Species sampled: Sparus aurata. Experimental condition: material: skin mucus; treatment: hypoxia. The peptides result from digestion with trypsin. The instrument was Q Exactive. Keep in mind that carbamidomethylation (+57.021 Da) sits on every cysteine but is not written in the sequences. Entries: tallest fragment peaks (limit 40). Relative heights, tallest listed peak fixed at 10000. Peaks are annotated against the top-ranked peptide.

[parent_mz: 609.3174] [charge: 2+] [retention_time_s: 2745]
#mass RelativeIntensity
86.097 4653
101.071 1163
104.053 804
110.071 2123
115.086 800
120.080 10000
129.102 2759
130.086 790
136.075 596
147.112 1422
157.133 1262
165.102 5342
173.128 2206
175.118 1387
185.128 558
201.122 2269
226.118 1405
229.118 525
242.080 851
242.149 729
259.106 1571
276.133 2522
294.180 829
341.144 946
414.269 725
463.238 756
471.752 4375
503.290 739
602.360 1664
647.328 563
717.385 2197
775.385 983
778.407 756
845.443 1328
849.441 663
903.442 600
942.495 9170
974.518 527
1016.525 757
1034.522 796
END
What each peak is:
y1: 175.118
y4: 503.290
y5: 602.360
y6: 717.385
y7: 845.443
y8: 942.495
y8^2: 471.752
b2: 276.133
y8-NH3^2: 463.238
b2-NH3: 259.106
internal VT-CO: 173.128
internal VT: 201.122
internal QP: 226.118
internal PQD: 341.144
immonium Q: 101.071
immonium F: 120.080
Proposed sequence: FQPQDVQVTR (secure, 99%)
Chemical formula: C53H84N16O17 | Theoretical neutral mass: 1216.6200 Da | Mass error: +0.2 ppm | Explained intensity: 59% | Bond coverage: 6 of 9 | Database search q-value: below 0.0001 | Protein match: Ubiquinol-cytochrome c reductase core protein 2b (UQCRC2, A0A671TUA6) | Taxon: Sparus aurata | Observed mass: 1216.620 Da